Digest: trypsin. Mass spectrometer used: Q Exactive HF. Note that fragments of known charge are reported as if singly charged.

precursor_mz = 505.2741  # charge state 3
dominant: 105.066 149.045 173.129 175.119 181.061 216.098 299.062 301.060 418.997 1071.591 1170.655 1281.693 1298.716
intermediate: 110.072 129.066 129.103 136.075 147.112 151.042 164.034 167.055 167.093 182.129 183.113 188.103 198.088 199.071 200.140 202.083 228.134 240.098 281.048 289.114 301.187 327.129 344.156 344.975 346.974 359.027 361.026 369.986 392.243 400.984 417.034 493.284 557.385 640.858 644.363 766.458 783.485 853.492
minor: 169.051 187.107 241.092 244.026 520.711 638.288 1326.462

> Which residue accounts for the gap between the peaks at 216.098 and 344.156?
The gap is 128.058, which matches glutamine (Q), residue mass 128.059.

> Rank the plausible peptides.
SQQVSNSPEIIRR
ID confidence: secure

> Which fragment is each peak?
- 175.119: y1
- 188.103: a2
- 198.088: b2-H2O
- 199.071: b2-NH3
- 216.098: b2
- 289.114: int SNS
- 327.129: b3-NH3
- 344.156: b3
- 392.243: y6 2+
- 557.385: y4
- 640.858: y11-H2O 2+
- 766.458: y6-NH3
- 783.485: y6
- 853.492: y7-NH3
- 1071.591: y9
- 1170.655: y10
- 1281.693: y11-NH3
- 1298.716: y11

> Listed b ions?
b2 and b3.

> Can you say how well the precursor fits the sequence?
m/z calculated: 505.2742. Resulting error: -0.3 ppm.